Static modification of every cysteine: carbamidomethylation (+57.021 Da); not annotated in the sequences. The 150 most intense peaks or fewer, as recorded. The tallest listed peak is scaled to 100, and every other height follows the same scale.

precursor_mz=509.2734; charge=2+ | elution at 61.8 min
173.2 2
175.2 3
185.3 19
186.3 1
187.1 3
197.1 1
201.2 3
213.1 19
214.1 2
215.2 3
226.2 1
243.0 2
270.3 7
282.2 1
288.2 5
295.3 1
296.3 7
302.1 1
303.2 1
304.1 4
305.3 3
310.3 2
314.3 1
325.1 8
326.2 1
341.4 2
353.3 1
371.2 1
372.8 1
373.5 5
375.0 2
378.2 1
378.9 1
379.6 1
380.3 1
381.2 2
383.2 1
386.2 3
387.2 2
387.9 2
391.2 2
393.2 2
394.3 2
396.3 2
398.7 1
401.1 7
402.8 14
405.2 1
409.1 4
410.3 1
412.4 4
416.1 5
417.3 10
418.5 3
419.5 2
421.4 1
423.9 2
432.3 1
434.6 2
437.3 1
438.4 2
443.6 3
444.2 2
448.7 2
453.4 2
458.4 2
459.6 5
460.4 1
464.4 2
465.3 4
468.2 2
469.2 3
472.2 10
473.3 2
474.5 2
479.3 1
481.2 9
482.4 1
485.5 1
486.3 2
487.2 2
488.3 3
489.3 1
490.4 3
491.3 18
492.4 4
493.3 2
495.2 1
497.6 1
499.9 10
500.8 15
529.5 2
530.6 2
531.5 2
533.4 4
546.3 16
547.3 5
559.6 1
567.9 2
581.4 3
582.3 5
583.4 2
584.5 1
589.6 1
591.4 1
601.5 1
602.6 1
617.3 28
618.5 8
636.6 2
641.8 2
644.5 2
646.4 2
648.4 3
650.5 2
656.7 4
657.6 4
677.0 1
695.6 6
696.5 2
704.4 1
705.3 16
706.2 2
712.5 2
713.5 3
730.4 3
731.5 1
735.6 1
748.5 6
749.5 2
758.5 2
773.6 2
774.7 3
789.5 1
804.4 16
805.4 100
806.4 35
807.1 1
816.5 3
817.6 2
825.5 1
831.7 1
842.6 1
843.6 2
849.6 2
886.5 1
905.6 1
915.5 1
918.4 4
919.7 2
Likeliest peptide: VLGMAEELR (prob. 0.99)
Monoisotopic mass: 1016.5325 Da; Mass error: -0.2 ppm; Share of listed intensity explained: 43%; Backbone bonds with an ion: 8 of 8; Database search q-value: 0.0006; Organism: Myxococcus xanthus; Measured neutral mass: 1016.532 Da; Cleavage: one end was not made by the enzyme; Order not shown by the fragments: none
Assigned peaks:
  175.2 y1
  185.3 a2
  213.1 b2
  288.2 y2
  401.1 b4
  417.3 y3
  418.5 y3+i
  472.2 b5
  473.3 b5+i
  546.3 y4
  547.3 y4+i
  617.3 y5
  618.5 y5+i
  748.5 y6
  749.5 y6+i
  805.4 y7
  806.4 y7+i
  918.4 y8

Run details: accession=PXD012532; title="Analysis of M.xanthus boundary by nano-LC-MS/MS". In terms of species, the sample is from Myxococcus xanthus DK 1622. Protease for the digest: trypsin. Note that the data were acquired on LTQ Orbitrap Velos with CID fragmentation. Low-resolution MS/MS; allow 0.5 m/z on fragment masses.